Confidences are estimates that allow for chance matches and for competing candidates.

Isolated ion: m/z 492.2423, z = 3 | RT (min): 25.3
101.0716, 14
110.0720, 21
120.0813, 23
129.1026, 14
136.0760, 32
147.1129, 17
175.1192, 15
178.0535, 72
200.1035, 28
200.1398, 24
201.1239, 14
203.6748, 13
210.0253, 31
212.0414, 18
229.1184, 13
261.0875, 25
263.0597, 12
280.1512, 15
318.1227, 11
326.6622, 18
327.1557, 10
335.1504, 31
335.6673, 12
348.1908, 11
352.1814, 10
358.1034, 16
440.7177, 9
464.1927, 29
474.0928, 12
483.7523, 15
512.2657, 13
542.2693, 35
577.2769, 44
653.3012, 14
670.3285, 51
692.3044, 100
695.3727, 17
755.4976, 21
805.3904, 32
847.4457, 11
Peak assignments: a1+ 101.0716, y1+ 175.1192, internal ID-CO 201.1239, internal ID 229.1184, y2-NH3+ 318.1227, b5-H2O++ 326.6622, b5-NH3++ 327.1557, y2+ 335.1504, b5++ 335.6673, b7-H2O++ 440.7177, y3+ 464.1927, b4+ 542.2693, y4+ 577.2769, b5-NH3+ 653.3012, b5+ 670.3285, y5+ 692.3044, y6+ 805.3904
Potential peptides: {"QRQEQIDLEC(cam)R": "99%"}
Monoisotopic mass: 1473.6994 Da
Precursor mass error: +3.8 ppm
Intensity explained: 49%
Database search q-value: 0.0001
Source protein: Nuclear receptor corepressor 1 (NCOR1, O75376)
Taxon: Homo sapiens

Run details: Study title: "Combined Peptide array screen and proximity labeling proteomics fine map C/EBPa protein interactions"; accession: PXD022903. The material is from Homo sapiens. Experimental condition: strain: NB4; material: cells; extract: neutravidin pulldown of biotinylated proteins; method: BioID, label-free DDA, Q Exactive HF-X. Protease used: trypsin. Acquired with HCD fragmentation.